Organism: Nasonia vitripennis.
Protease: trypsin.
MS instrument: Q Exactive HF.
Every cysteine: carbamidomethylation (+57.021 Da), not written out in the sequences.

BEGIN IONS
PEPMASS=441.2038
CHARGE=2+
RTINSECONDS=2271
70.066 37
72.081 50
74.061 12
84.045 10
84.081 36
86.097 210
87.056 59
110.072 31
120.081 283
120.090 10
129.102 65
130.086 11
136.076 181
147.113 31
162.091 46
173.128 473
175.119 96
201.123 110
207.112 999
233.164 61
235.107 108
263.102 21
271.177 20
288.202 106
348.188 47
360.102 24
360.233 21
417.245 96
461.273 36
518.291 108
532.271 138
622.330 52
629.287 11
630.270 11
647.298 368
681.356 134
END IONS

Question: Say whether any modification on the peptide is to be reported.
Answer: Negative.

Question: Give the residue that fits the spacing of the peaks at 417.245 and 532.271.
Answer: The spacing of 115.026 matches aspartate (D), whose residue mass is 115.027.

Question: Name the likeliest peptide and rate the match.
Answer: SFDDELR
Certainty: secure

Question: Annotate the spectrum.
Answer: {"84.045": "Imm-E-H2O", "86.097": "Imm-L/I", "120.081": "Imm-F", "175.119": "y1+", "207.112": "a2+", "235.107": "b2+", "263.102": "internal-FD", "271.177": "y2-NH3+", "288.202": "y2+", "360.102": "internal-DDE", "417.245": "y3+", "532.271": "y4+", "629.287": "y5-H2O+", "630.270": "y5-NH3+", "647.298": "y5+"}